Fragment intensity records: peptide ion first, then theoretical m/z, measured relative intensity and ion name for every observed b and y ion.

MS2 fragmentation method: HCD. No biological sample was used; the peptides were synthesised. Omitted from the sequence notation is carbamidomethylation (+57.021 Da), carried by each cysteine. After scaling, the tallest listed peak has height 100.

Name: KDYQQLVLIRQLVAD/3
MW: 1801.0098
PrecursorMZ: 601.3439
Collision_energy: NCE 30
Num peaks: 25
134.045 73 y1
205.082 100 y2
244.129 4 b2
268.129 3 b4²⁺
304.150 7 y3
332.158 14 b5²⁺
388.701 12 b6²⁺
407.193 2 b3
438.235 7 b7²⁺
494.777 1 b8²⁺
535.251 7 b4
629.369 11 b10²⁺
663.310 29 b5
693.399 67 b11²⁺
701.394 9 y6
749.941 80 b12²⁺
776.394 26 b6
799.475 56 b13²⁺
814.478 15 y7
834.993 13 b14²⁺
875.462 16 b7
927.562 27 y8
988.546 5 b8
1026.631 7 y9
1101.630 2 b9

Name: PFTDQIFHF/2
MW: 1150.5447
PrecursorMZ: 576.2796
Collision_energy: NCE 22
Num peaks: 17
166.086 4 y1
245.128 48 b2
303.145 22 y2
346.176 11 b3
450.214 15 y3
461.203 15 b4
493.740 53 b8²⁺
527.753 5 y8²⁺
563.298 8 y4
589.262 6 b5
691.356 15 y5
702.346 11 b6
806.383 18 y6
849.414 15 b7
907.431 100 y7
986.473 2 b8
1054.499 33 y8

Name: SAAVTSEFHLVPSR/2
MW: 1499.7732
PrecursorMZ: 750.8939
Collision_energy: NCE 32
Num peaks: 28
159.076 41 b2
175.119 11 y1
230.114 77 b3
262.151 2 y2
329.182 17 b4
359.204 100 y3
428.245 4 y7²⁺
430.230 31 b5
458.272 31 y4
492.767 2 y8²⁺
517.262 1 b6
522.261 1 b10²⁺
536.283 8 y9²⁺
571.356 25 y5
586.807 21 y10²⁺
636.341 14 y11²⁺
646.304 3 b7
671.859 15 y12²⁺
707.378 3 y13²⁺
708.415 32 y6
793.373 3 b8
855.484 26 y7
984.526 15 y8
1043.516 14 b10
1071.558 31 y9
1142.584 14 b11
1172.606 70 y10
1271.674 10 y11

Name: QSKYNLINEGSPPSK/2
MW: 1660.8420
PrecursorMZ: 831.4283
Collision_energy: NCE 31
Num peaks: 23
147.113 3 y1
216.098 4 b2
234.145 3 y2
331.198 13 y3
344.193 4 b3
428.250 100 y4
507.256 6 b4
515.282 6 y5
572.304 14 y6
621.299 5 b5
701.346 9 y7
714.859 1 b13²⁺
723.883 23 y13²⁺
734.383 5 b6
758.376 1 b14²⁺
767.399 12 y14²⁺
815.389 35 y8
928.473 27 y9
1041.557 16 y10
1155.600 22 y11
1234.606 5 b11
1318.664 21 y12
1446.759 1 y13

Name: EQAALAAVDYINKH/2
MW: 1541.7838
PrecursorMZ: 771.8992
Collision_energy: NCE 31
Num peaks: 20
156.077 100 y1
258.108 19 b2
284.172 5 y2
329.146 23 b3
400.183 18 b4
511.299 8 y4
513.267 9 b5
515.769 3 y9²⁺
572.311 3 y10²⁺
584.304 8 b6
643.349 5 y12²⁺
674.362 16 y5
789.389 18 y6
888.457 19 y7
959.495 31 y8
1030.532 43 y9
1143.616 25 y10
1214.653 11 y11
1285.690 15 y12
1387.722 4 b13

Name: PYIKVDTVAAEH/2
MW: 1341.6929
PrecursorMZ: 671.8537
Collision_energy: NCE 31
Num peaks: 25
156.077 81 y1
261.123 100 b2
285.119 20 y2
356.156 17 y3
374.207 34 b3
427.194 18 y4
485.254 16 y9²⁺
502.302 14 b4
526.262 5 y5
541.796 21 y10²⁺
594.319 2 b11²⁺
601.371 13 b5
623.327 19 y11²⁺
627.310 12 y6
716.398 6 b6
742.337 28 y7
817.445 4 b7
841.405 45 y8
916.514 9 b8
969.500 46 y9
987.551 6 b9
1058.588 7 b10
1082.584 22 y10
1187.631 17 b11
1245.647 5 y11